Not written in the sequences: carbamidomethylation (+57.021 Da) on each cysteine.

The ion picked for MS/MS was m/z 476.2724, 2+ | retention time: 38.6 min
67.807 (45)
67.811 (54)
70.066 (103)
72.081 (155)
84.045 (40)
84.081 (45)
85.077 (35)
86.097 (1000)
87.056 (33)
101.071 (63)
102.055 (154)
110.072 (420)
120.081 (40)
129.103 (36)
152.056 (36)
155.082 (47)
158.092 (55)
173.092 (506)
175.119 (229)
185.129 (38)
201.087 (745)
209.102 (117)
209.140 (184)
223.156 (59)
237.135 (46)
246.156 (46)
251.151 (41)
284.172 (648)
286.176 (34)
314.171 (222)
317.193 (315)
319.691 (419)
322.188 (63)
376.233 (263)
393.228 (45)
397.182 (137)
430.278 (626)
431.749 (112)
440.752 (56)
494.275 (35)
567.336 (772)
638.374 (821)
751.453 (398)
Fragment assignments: 175.119: y1+ +R, 246.156: y2+ +A, 317.193: y3+ +A, 430.278: y4+ +L, 567.336: y5+ +H, 284.172: y5++, 638.374: y6+ +A, 319.691: y6++, 751.453: y7+ +I, 376.233: y7++, 440.752: y8++ +E, 201.087: b2+ +AE, 314.171: b3+ +I, 158.092: y1-NH3+, 431.749: y8-H2O++, 173.092: a2+, 286.176: a3+, 185.129: IA internal, 209.102: AH internal, 223.156: HL-CO internal, 251.151: HL internal, 322.188: IAH internal, 393.228: AHLA internal, 84.045: imm. E-H2O, 86.097: imm. L/I, 102.055: imm. E, 110.072: imm. H
Rank 1: AEIAHLAAR
Probability: 0.99
Close rivals: none in contention
Molecular formula: C41H70N14O12; Precursor mass error: +0.5 ppm; Backbone bonds with an ion: 8 of 8; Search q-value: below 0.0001; From protein: Cyclic phosphodiesterase (CHLRE_10g419550v5, A8ICY6); Position in protein: 120-128; Organism: Chlamydomonas reinhardtii; Stretches of unproven order: none

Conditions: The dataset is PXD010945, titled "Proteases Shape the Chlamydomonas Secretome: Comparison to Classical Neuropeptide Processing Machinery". This sample is of Chlamydomonas reinhardtii origin. Sample conditions: material: soluble secretome of mating gametes; extract: SDS-PAGE gel slice, tryptic digest. Cleavage enzyme: trypsin. Note that the instrument was Orbitrap Fusion.